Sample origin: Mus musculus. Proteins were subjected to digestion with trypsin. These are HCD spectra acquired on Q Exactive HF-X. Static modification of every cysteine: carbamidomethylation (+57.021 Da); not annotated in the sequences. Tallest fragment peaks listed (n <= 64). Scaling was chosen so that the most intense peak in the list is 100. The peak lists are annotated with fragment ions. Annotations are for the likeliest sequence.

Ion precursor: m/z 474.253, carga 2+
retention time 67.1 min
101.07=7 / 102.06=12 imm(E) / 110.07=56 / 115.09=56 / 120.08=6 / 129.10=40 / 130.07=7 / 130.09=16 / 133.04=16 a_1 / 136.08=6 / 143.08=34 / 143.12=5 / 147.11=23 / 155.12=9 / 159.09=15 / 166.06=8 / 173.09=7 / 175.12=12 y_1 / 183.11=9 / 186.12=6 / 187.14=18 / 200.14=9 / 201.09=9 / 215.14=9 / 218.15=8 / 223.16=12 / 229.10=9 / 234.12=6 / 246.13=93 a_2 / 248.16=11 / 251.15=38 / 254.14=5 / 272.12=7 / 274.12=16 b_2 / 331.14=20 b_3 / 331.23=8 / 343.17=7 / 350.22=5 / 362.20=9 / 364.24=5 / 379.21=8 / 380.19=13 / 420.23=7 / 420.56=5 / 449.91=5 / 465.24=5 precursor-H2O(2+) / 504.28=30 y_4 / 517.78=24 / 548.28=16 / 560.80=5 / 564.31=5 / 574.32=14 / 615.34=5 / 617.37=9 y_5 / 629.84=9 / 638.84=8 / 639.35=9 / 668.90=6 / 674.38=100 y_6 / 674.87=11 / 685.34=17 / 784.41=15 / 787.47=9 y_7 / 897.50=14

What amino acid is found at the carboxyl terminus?
Arginine (R).

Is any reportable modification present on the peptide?
No.

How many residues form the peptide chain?
Number of residues: 8.

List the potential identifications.
CLGISLER
Posterior probability: 0.99

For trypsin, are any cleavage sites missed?
Missed cleavages: none.